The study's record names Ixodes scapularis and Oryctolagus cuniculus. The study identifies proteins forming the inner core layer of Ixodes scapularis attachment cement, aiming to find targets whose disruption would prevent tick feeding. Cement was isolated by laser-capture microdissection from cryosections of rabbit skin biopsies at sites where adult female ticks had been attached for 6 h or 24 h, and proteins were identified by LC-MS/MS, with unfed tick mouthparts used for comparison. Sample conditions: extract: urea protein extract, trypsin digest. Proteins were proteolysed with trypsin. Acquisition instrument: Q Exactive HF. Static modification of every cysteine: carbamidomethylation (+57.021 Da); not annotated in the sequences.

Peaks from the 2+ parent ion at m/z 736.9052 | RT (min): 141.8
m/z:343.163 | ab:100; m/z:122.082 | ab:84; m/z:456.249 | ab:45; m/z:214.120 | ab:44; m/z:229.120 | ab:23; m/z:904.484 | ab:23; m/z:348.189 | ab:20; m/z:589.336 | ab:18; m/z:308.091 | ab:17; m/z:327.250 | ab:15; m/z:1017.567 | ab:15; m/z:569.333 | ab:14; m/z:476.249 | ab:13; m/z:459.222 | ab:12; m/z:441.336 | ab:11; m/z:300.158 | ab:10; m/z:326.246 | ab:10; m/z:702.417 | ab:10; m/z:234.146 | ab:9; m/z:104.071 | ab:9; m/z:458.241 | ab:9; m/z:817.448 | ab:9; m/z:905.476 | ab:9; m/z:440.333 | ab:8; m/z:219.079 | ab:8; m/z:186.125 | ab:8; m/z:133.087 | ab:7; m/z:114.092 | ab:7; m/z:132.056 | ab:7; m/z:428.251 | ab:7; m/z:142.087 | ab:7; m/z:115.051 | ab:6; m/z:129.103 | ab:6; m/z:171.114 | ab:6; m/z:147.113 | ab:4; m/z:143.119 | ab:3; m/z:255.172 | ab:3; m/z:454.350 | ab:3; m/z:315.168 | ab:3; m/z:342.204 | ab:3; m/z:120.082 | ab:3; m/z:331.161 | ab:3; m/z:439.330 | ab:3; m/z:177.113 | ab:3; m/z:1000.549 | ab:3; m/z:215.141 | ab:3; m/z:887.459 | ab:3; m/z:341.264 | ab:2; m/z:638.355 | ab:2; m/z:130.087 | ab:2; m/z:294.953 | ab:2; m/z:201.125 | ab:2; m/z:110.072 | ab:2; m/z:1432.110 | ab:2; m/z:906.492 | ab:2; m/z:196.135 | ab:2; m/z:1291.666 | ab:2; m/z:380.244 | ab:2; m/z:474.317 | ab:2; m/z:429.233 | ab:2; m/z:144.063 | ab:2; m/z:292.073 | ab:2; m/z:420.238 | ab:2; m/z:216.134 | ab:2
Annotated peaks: 147.11 [y1 +K] | 234.15 [y2 +S] | 348.19 [y3 +N] | 476.25 [y4 +Q] | 589.34 [y5 +L] | 702.42 [y6 +I] | 817.45 [y7 +D] | 904.48 [y8 +S] | 1017.57 [y9 +L] | 115.05 [b1 +[+43.0058]-A] | 214.12 [b2 +V] | 343.16 [b3 +E] | 456.25 [b4 +I] | 569.33 [b5 +L] | 129.10 [y1-18] | 130.09 [y1-17] | 216.13 [y2-18] | 331.16 [y3-17] | 458.24 [y4-18] | 459.22 [y4-17] | 887.46 [y8-17] | 1000.55 [y9-17] | 638.36 [b6-18] | 186.13 [a2] | 315.17 [a3] | 428.25 [a4] | 201.13 [internal LS] | 229.12 [internal VE] | 342.20 [internal VEI]
Likeliest peptide: [+43.0058]-AVEILSDILQNSK
Conf.: 90%
Other contenders: none close
Molecular formula: C63H109N17O23
Cleavages seen: 12 of 12
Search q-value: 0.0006
Source protein: Mitochondrial-processing peptidase subunit beta (8024783, B7P573)
Residues: 139-151
Organism: Ixodes scapularis
Neutral mass: 1471.796 Da